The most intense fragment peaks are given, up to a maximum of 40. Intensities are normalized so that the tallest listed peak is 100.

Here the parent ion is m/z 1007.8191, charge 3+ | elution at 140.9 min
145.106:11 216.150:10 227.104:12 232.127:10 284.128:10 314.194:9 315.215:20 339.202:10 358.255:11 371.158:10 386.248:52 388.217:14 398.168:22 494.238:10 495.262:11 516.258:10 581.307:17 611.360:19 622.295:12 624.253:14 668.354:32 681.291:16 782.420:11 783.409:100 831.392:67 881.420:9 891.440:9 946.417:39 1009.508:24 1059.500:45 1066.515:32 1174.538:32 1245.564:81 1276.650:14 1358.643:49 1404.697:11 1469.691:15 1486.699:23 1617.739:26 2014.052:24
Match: [iTRAQ4plex]-VAAPQGDPEGPLQMQIADLDYSSYVGR
Chance of being right: 99%
Competing matches: none
Formula: C129[13C]3H205N34[15N]O44S | Calculated monoisotopic mass: 3020.4671 Da | Backbone bonds with an ion: 16 of 26 | From protein: Large ribosomal subunit assembly factor BipA (typA, A0A2W1KPC9) | Stretches of unproven order: V1-A2, P4-Q5, G6-D7, P8-E9, P11-L12, Y21-S22, S23-R27
Fragment annotation: {"315.22": "b2", "339.20": "int PLQ", "358.26": "a3", "386.25": "b3", "581.31": "y5", "611.36": "b5", "624.25": "int PQGDPE", "783.41": "b7", "831.39": "y7", "946.42": "y8", "1009.51": "b9", "1059.50": "y9", "1066.52": "b10", "1174.54": "y10", "1245.56": "y11", "1276.65": "b12", "1358.64": "y12", "1404.70": "b13", "1469.69": "y13-NH3", "1486.70": "y13", "1617.74": "y14"}

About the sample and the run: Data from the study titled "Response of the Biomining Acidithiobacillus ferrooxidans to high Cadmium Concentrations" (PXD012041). Origin (species): Acidithiobacillus ferrooxidans ATCC 53993. Conditions of this sample: strain: ATCC 53993; material: cells; itraq mix: control (114), adapted to 100 mM CdSO4 (115), 60 min shock in 75 mM CdSO4 (116). Protease: trypsin. Analysis was carried out on TripleTOF 5600.